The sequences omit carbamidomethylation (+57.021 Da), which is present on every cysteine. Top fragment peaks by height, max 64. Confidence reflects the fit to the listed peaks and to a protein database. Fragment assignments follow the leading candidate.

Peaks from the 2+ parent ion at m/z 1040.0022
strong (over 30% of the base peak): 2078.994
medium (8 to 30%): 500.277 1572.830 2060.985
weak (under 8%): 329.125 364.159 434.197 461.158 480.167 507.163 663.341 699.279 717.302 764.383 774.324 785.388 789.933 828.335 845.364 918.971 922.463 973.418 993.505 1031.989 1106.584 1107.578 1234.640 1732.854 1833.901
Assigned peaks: 500.277 = y4, 663.341 = y5, 764.383 = y6, 922.463 = y8, 993.505 = y9, 1106.584 = y10, 1234.640 = y12, 1572.830 = y16, 1732.854 = y17, 1833.901 = y18, 507.163 = b4, 717.302 = b6, 774.324 = b7, 845.364 = b8, 973.418 = b10, 329.125 = b3-H2O, 699.279 = b6-H2O, 828.335 = b8-NH3, 2078.994 = parent, 1107.578 = y10 isotope
Best candidate: MNTCPLGAGALAGTTYPLDR - 99%
Modifications: only the fixed ones | Molecular formula: C88H143N25O29S2 | Theoretical neutral mass: 2077.9925 Da | Error: -1.3 ppm | Matched intensity: 88% | Cleavages seen: 12 of 19 | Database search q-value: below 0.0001 | Precursor neutral mass: 2077.990 Da | Order not fixed by the main ion series: M1-N2, P5-L6, G9-A10, G13-T14, P17-R20

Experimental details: Protease: trypsin.